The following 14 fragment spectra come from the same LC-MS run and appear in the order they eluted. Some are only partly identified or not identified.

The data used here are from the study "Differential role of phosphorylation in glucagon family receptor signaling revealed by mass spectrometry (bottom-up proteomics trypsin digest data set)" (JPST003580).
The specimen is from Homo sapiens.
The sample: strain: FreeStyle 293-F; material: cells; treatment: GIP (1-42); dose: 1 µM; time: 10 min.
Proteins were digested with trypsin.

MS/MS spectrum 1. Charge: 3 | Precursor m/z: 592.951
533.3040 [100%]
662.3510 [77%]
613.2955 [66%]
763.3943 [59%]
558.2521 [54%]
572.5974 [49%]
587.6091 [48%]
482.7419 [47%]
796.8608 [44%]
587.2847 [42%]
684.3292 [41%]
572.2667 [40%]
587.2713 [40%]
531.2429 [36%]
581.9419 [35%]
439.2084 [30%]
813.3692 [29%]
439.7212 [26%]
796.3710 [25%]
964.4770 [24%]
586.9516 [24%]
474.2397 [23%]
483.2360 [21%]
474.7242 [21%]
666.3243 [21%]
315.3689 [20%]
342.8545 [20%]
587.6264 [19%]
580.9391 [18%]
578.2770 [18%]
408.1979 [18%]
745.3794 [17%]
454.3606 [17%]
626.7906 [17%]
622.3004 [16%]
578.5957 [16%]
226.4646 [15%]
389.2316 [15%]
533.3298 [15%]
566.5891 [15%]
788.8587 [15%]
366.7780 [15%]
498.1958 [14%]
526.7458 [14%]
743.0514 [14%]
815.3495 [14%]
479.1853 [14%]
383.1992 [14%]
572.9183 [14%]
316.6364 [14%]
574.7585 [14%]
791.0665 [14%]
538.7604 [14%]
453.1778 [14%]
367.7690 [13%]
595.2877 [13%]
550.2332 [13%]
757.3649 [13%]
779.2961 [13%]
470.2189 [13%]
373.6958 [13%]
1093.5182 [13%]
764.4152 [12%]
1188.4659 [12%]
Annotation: 533.3040: y4; 662.3510: y5 +E; 763.3943: y6 +T; 964.4770: y8 +SN; 482.7419: y8++; 1093.5182: y9 +E; 796.3710: y14++; 531.2429: y14+++; 613.2955: b5; 684.3292: b6 +A; 813.3692: b7 +E; 558.2521: b10++ +SNT; 745.3794: y6-H2O; 595.2877: b5-H2O; 666.3243: b6-H2O; 586.9516: parent-H2O+++; 587.2713: parent-NH3+++; 587.2847: parent-H2O+++ M+1; 587.6091: parent-NH3+++ M+1
Assignment: [Carbamidomethyl]-KPENSAESNTEETKR
Probability correct: 0.75
Lower-ranked matches: K[Carbamidomethyl]PENSAESNTEETKR - 0.10

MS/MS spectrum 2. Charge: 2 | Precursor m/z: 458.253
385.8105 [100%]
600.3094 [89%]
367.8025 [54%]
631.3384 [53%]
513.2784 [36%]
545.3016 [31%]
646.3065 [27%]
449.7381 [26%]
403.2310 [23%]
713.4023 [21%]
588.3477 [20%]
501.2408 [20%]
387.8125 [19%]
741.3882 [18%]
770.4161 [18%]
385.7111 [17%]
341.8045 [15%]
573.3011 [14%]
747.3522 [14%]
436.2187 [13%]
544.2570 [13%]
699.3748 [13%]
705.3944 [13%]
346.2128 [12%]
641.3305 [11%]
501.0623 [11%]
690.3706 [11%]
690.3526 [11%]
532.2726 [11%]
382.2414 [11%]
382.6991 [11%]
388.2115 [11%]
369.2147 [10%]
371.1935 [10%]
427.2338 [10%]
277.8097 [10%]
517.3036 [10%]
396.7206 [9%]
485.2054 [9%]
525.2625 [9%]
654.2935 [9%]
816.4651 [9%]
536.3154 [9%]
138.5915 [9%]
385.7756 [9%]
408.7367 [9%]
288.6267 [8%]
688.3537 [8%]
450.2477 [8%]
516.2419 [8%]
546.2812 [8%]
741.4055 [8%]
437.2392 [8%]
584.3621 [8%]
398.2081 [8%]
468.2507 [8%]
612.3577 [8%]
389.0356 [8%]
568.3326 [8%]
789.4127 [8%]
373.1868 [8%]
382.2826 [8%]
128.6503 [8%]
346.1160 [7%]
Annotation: 403.2310: y3 +VER; 532.2726: y4 +E; 631.3384: y5 +V; 513.2784: b4; 741.3882: b6 +VE; 371.1935: b6++; 770.4161: y6-NH3; 385.7111: y6-NH3++; 449.7381: parent-NH3++
Assignment: [Carbamidomethyl]-ARVEVER
Probability correct: 0.65

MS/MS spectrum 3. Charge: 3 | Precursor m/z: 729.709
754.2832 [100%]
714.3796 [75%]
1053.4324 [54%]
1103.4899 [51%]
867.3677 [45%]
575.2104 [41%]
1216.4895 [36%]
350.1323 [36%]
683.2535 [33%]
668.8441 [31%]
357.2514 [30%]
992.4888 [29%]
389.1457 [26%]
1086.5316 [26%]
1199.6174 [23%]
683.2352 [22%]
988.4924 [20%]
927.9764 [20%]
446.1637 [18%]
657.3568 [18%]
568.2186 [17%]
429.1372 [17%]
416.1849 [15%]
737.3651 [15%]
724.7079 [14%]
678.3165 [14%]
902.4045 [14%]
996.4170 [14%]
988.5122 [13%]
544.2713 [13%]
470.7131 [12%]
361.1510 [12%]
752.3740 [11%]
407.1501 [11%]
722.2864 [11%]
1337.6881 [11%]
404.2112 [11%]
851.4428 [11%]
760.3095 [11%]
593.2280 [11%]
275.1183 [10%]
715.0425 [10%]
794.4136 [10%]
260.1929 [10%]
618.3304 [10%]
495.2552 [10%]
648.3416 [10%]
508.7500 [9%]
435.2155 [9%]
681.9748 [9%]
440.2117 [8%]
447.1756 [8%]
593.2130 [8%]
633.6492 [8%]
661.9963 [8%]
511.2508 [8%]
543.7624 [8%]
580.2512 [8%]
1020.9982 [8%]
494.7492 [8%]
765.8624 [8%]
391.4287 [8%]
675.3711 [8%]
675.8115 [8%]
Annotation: 404.2112: y3 +AE[Carbamidomethyl]K; 714.3796: y6 +PNV; 851.4428: y7 +H; 988.4924: y8 +H; 494.7492: y8++; 416.1849: b7++; 902.4045: b8 +A; 1086.5316: b10 +IA; 543.7624: b10++; 1199.6174: b11 +I; 668.8441: b12++ +H; 737.3651: b13++ +H; 927.9764: b17++; 1020.9982: b18++ +E[Carbamidomethyl]; 495.2552: y8++ M+1
Assignment: RDQNYPGAIAIHHPNVAE[Carbamidomethyl]K
Probability correct: 0.65

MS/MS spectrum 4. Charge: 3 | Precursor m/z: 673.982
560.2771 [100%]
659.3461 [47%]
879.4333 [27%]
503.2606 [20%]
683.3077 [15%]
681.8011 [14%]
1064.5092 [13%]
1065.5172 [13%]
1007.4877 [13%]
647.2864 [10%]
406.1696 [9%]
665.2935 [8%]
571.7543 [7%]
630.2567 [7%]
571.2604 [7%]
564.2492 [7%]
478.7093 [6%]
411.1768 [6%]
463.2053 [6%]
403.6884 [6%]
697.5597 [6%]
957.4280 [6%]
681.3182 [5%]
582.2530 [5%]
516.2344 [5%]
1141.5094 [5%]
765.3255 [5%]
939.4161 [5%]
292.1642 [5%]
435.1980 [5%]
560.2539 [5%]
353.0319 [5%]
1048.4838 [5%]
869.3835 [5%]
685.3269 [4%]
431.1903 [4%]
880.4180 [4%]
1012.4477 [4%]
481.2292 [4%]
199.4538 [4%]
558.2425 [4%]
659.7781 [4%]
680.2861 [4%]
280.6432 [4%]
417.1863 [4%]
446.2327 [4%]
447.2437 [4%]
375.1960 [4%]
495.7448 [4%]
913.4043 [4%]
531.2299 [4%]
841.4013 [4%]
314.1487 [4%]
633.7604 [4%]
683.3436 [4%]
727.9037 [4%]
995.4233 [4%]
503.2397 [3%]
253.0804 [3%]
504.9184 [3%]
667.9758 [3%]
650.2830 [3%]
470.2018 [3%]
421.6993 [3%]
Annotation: none made
Assignment: unidentified

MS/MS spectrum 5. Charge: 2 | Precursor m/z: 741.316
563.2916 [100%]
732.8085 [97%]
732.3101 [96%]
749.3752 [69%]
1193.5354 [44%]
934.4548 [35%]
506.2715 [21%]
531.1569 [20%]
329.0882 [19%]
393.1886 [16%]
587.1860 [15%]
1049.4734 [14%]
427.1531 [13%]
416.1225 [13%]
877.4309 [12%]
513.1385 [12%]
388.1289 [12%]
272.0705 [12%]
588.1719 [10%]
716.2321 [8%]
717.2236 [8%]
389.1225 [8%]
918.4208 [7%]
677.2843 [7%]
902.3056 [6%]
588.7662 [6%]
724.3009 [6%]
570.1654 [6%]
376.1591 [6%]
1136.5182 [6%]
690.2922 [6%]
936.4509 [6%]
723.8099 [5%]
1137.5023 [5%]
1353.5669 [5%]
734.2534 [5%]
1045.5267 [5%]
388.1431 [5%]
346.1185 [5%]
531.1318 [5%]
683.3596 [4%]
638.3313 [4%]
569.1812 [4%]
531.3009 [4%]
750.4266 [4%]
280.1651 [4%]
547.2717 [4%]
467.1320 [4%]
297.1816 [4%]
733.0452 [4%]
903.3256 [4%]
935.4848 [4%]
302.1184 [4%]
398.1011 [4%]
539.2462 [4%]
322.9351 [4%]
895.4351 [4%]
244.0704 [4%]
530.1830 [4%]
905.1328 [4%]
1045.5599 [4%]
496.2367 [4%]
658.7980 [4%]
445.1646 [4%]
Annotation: 393.1886: y2 +W[Dioxidation]R; 506.2715: y3 +L; 563.2916: y4 +G; 749.3752: y5 +W; 877.4309: y6 +Q; 934.4548: y7 +G; 1049.4734: y8 +D; 1136.5182: y9 +S; 1193.5354: y10 +G; 1353.5669: y11 +C[Carbamidomethyl]; 677.2843: y11++; 346.1185: b3 +QC[Carbamidomethyl]G; 376.1591: y2-NH3; 272.0705: b2-NH3; 329.0882: b3-NH3; 416.1225: b4-NH3; 531.1569: b5-NH3; 587.1860: b6-H2O; 588.1719: b6-NH3; 716.2321: b7-NH3; 902.3056: b8-NH3; 732.3101: parent-H2O++; 732.8085: parent-NH3++
Assignment: QC[Carbamidomethyl]GSDGQWGLW[Dioxidation]R
Probability correct: 0.90
Cleavages seen: 10 of 11; Order not fixed by the main ion series: W11-R12

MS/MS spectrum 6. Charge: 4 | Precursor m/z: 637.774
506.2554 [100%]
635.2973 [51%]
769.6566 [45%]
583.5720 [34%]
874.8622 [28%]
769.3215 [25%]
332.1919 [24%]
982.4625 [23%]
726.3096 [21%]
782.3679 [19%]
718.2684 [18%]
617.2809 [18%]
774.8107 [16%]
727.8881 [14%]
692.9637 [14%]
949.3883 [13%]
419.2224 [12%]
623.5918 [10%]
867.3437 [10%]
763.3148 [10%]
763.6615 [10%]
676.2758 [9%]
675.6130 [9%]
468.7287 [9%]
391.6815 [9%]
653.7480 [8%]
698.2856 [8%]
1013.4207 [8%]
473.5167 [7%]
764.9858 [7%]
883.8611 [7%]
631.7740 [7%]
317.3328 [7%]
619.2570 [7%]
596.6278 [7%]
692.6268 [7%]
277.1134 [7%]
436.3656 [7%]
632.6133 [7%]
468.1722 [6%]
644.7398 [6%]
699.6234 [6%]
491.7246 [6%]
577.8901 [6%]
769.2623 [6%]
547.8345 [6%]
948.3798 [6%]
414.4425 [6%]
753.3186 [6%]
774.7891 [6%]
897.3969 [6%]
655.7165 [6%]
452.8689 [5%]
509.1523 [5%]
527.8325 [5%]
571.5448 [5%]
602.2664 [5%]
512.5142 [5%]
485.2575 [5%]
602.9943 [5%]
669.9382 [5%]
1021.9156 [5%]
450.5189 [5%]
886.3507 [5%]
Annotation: 332.1919: y4; 419.2224: y5 +S; 506.2554: y6 +S; 635.2973: y7 +E; 782.3679: y8 +F; 391.6815: y8++; 468.1722: y9++ +D[Cation:Ca]; 653.7480: y13++; 718.2684: y14++ +E; 774.8107: y15++ +L; 692.6268: y19+++; 726.3096: y20+++ +T; 769.3215: y21+++ +E; 883.8611: b15++; 1021.9156: b17++ +FE; 617.2809: y7-H2O; 644.7398: y13-H2O++; 982.4625: b8-H2O; 874.8622: b15-H2O++; 948.3798: b16-H2O++; 692.9637: y19+++ M+1; 769.6566: y21+++ M+1
Assignment: EIETYHNLLEGGQEDFESSGAGK and a calcium ion in place of two protons (+37.947 Da), position not fixed by the fragments
Probability correct: 0.90

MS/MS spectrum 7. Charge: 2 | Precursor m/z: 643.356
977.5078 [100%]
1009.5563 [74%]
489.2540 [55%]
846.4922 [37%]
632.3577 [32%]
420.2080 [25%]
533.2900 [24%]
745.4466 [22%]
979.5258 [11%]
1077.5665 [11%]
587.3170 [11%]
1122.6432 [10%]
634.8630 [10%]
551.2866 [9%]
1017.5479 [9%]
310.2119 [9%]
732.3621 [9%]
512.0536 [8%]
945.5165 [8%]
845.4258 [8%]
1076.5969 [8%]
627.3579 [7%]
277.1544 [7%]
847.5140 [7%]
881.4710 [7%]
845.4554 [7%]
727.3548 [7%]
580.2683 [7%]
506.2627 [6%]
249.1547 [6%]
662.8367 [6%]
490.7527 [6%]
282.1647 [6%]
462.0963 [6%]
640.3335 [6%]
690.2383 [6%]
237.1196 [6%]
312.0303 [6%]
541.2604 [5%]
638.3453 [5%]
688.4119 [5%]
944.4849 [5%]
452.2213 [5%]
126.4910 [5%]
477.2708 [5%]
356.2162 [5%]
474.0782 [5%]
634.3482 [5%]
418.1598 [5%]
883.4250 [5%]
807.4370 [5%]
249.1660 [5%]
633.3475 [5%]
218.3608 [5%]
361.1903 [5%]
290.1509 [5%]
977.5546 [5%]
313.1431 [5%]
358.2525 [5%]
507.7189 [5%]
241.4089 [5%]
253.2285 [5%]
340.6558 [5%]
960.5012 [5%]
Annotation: 420.2080: y3 +TD[Carbamidomethyl]K; 533.2900: y4 +I; 632.3577: y5 +V; 745.4466: y6 +L; 846.4922: y7 +T; 1009.5563: y8 +Y; 1122.6432: y9 +L; 277.1544: b2 +YL; 541.2604: b4 +YT; 634.3482: parent-H2O++; 477.2708: int YTLV
Assignment: YLYTLVITD[Carbamidomethyl]K
Probability correct: 0.70

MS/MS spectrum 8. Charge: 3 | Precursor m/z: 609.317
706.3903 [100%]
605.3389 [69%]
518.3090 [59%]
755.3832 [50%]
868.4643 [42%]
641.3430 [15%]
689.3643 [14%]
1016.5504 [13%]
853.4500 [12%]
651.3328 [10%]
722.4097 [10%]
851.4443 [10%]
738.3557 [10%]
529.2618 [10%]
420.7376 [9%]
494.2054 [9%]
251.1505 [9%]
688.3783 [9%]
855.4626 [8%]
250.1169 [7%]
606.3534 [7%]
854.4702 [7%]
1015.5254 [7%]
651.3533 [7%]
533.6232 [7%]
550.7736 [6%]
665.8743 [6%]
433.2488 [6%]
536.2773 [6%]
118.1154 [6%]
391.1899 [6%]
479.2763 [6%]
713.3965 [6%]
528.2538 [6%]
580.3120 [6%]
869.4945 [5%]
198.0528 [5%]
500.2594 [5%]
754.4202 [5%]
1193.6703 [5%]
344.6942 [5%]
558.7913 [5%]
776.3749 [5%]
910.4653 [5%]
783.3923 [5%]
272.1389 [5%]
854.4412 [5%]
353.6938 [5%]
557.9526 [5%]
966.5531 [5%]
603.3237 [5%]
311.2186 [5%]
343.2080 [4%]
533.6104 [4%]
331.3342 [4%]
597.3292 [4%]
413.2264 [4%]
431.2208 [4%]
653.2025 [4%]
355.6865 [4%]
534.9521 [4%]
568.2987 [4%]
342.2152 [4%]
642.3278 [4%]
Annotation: 355.6865: y5++; 536.2773: y8++ +LFT; 391.1899: b3 +NYI; 528.2538: b4 +H; 641.3430: b5 +I; 755.3832: b6 +N; 868.4643: b7 +L; 1015.5254: b8 +F; 558.7913: b9++ +T; 738.3557: b6-NH3; 851.4443: b7-NH3; 250.1169: a2; 500.2594: a4; 603.3237: parent-H2O+++
Assignment: NYIHINLFTSFM[Carbamidomethyl]LR
Probability correct: 0.60

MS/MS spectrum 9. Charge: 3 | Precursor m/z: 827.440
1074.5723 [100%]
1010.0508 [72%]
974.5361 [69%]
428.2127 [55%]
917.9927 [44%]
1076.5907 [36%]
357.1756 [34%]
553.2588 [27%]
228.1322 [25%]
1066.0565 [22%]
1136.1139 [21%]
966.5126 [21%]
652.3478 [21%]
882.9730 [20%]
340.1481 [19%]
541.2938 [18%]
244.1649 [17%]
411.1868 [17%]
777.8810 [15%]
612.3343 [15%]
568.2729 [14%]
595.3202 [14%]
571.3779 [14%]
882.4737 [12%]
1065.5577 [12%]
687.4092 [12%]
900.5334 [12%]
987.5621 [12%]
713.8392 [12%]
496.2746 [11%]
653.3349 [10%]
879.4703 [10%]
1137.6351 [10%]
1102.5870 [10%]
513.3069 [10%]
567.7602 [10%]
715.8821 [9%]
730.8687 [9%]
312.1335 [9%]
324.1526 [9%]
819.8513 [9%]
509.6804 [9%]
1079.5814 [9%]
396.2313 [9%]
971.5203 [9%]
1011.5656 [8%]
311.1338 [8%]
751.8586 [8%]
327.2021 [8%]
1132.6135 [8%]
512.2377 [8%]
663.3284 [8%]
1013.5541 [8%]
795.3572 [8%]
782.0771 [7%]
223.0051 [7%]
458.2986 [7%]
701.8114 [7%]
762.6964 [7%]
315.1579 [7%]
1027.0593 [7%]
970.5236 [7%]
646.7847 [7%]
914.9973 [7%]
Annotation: none made
Assignment: unassigned

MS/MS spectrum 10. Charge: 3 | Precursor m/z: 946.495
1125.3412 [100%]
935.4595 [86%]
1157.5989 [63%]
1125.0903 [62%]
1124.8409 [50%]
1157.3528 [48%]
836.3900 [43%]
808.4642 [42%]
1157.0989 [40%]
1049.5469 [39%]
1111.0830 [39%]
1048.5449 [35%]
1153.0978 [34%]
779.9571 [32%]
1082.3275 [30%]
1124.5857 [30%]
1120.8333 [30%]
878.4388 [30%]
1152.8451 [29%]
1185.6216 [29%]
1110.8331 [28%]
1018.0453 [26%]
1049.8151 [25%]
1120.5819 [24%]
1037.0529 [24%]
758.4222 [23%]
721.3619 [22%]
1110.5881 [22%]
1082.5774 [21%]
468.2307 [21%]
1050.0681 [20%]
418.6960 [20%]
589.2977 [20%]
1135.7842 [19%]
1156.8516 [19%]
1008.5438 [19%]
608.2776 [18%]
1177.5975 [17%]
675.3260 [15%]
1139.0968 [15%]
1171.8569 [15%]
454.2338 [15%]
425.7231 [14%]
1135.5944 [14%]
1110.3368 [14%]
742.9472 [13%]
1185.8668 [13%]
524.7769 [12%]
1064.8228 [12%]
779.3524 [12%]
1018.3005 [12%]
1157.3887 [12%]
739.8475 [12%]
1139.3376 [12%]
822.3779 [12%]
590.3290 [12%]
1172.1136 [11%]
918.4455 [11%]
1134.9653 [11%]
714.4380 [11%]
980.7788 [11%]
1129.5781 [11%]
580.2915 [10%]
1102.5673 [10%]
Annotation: none made
Assignment: unknown

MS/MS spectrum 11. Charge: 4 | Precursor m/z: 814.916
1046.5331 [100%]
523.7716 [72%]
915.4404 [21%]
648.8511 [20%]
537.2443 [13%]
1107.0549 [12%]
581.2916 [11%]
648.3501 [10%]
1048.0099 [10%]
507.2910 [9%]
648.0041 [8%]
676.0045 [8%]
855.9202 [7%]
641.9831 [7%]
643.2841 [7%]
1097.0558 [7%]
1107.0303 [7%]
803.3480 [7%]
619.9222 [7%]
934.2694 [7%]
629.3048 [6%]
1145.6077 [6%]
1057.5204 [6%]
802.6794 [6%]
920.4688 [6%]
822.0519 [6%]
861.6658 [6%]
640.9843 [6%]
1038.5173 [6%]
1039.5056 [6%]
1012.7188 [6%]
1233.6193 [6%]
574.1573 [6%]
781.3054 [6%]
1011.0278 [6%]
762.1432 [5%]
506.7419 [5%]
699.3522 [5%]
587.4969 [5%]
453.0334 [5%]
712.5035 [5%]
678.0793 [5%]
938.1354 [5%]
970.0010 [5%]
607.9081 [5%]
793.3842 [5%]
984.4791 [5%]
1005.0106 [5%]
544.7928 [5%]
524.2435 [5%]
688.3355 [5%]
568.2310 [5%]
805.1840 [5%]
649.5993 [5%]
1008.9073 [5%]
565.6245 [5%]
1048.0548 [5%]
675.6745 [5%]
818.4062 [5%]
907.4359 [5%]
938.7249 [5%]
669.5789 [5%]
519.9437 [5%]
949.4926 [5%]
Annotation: 537.2443: y5; 949.4926: y9; 1046.5331: y10 +P; 523.7716: y10++; 1145.6077: y11 +V; 915.4404: b8; 506.7419: b9++ +P; 648.3501: b12++ +LGI; 675.6745: b19+++; 1057.5204: y21-H2O++; 1048.0099: b20-NH3++; 1097.0558: b21-H2O++; 676.0045: b19+++ M+1
Assignment: [Carbamidomethyl]-GHHVAQLDPLGILDADLDSSVPADIISSTDK
Probability correct: 0.10
Lower-ranked matches: GH[Carbamidomethyl]HVAQLDPLGILDADLDSSVPADIISSTDK - 0.10; GHH[Carbamidomethyl]VAQLDPLGILDADLDSSVPADIISSTDK - 0.10

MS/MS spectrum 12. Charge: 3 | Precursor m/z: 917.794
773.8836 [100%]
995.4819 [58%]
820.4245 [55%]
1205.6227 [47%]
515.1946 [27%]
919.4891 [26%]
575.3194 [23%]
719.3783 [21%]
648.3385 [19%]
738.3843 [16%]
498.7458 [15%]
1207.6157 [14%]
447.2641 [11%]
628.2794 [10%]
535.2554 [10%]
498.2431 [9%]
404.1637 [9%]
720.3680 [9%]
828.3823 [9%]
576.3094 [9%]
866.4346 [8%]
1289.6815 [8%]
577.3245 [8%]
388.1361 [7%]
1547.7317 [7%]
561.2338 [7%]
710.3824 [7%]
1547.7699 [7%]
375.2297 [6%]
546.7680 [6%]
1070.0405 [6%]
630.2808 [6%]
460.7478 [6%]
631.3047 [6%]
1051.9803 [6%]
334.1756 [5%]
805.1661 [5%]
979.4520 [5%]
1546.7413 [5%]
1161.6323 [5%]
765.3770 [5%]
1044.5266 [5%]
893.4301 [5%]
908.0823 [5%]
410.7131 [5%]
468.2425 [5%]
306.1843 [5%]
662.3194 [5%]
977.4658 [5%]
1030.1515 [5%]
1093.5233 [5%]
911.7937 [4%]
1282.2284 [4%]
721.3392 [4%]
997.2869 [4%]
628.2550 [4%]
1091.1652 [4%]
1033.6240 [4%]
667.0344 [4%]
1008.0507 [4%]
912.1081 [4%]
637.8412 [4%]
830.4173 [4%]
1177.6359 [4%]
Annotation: 375.2297: y3 +DIK; 535.2554: y4 +C[Carbamidomethyl]; 648.3385: y5 +L; 719.3783: y6 +A; 820.4245: y7 +T; 410.7131: y7++; 919.4891: y8 +V; 1289.6815: y11 +EQL; 1546.7413: y13 +PC[Carbamidomethyl]; 773.8836: y13++; 830.4173: y14++ +I; 334.1756: b2 +[Carbamidomethyl]-YL; 447.2641: b3 +L; 575.3194: b4 +Q; 738.3843: b5 +Y; 866.4346: b6 +Q; 995.4819: b7 +E; 1205.6227: b9 +PI; 631.3047: y5-NH3; 765.3770: y13-NH3++; 720.3680: b5-H2O; 977.4658: b7-H2O; 306.1843: a2; 710.3824: a5; 911.7937: parent-H2O+++; 912.1081: parent-NH3+++; 468.2425: int QEPI; 515.1946: int PC[Carbamidomethyl]EQ; 628.2794: int PC[Carbamidomethyl]EQL; 1547.7317: y13 M+1
Assignment: [Carbamidomethyl]-YLLQYQEPIPC[Carbamidomethyl]EQLVTALC[Carbamidomethyl]DIK
Probability correct: 0.70

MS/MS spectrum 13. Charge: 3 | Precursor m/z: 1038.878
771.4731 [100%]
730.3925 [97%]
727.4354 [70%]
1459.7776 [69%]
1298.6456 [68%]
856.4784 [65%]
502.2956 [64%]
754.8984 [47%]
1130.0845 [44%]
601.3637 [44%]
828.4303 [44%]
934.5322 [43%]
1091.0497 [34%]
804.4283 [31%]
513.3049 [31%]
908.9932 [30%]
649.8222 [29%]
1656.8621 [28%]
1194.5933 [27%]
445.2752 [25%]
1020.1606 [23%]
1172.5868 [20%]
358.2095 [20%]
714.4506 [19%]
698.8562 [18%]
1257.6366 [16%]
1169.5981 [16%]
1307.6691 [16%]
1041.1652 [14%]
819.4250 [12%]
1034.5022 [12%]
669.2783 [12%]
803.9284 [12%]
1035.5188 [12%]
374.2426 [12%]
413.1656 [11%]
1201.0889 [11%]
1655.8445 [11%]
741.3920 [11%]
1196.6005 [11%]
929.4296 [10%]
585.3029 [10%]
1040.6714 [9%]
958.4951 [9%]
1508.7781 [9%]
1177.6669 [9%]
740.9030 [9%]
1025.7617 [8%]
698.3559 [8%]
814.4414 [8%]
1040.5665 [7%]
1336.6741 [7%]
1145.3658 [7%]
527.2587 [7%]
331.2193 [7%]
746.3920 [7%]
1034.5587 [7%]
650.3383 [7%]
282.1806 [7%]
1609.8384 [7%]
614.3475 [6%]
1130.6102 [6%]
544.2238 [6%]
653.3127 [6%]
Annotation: 374.2426: y3 +NLK; 445.2752: y4 +A; 502.2956: y5 +G; 601.3637: y6 +V; 714.4506: y7 +I; 771.4731: y8 +G; 934.5322: y9 +Y; 1459.7776: y14; 730.3925: y14++; 803.9284: y15++ +F; 908.9932: y17++ +PL; 1130.0845: y21++; 1194.5933: y22++ +E; 513.3049: b4; 614.3475: b5 +T; 727.4354: b6 +I; 856.4784: b7 +E; 1040.5665: b9 +PS; 1169.5981: b10 +E; 585.3029: b10++; 1298.6456: b11 +E; 649.8222: b11++; 698.3559: b12++ +P; 1508.7781: b13 +L; 754.8984: b13++; 1655.8445: b14 +F; 828.4303: b14++; 1034.5022: b18++; 1091.0497: b19++ +L; 1172.5868: b20++ +Y; 1201.0889: b21++ +G; 1257.6366: b22++ +I; 282.1806: b2-NH3; 746.3920: b13-NH3++; 819.4250: b14-H2O++; 358.2095: int PLF; 413.1656: int PADE; 653.3127: int PSEEPL
Assignment: [Carbamidomethyl]-KLDVTIEPSEEPLFPADELYGIVGANLK
Probability correct: 0.30
Lower-ranked matches: K[Carbamidomethyl]LDVTIEPSEEPLFPADELYGIVGANLK - 0.25; KLD[Carbamidomethyl]VTIEPSEEPLFPADELYGIVGANLK - 0.20

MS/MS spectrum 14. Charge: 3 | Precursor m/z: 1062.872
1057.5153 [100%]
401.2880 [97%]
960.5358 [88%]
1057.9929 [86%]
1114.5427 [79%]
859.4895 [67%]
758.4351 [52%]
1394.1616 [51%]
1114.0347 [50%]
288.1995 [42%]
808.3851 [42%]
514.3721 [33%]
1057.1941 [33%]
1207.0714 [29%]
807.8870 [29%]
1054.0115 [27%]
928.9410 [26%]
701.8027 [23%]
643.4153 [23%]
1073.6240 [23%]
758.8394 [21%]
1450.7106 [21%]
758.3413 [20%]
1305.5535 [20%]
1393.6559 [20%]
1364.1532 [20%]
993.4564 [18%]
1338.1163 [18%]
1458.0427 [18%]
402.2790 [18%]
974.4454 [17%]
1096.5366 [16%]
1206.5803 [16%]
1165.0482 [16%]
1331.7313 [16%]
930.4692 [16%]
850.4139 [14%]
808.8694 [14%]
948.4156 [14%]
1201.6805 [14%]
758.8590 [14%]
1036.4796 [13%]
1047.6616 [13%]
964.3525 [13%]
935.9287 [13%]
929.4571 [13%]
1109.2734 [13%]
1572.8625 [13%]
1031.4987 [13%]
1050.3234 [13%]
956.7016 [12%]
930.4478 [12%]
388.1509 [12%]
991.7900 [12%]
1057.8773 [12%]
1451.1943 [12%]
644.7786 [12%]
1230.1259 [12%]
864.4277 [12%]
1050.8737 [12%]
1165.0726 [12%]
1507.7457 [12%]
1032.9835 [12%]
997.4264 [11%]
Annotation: 288.1995: y2 +IR; 401.2880: y3 +L; 514.3721: y4 +I; 643.4153: y5 +E; 758.4351: y6 +D; 859.4895: y7 +T; 960.5358: y8 +T; 1073.6240: y9 +L; 1201.6805: y10 +Q; 1572.8625: y13 +LEE; 1305.5535: b10; 701.8027: b11++ +P; 758.3413: b12++ +L; 807.8870: b13++ +V; 864.4277: b14++ +L; 928.9410: b15++ +E; 993.4564: b16++ +E; 1057.5153: b17++ +Q; 1114.0347: b18++ +L; 1393.6559: b23++; 1206.5803: b20-NH3++; 1057.1941: parent-NH3+++; 758.8394: b12++ M+1; 808.3851: b13++ M+1; 1114.5427: b18++ M+1; 1207.0714: b20-NH3++ M+1; 1394.1616: b23++ M+1
Assignment: [Carbamidomethyl]-SSRPEFDWQDPLVLEEQLTTDEILIR
Probability correct: 0.60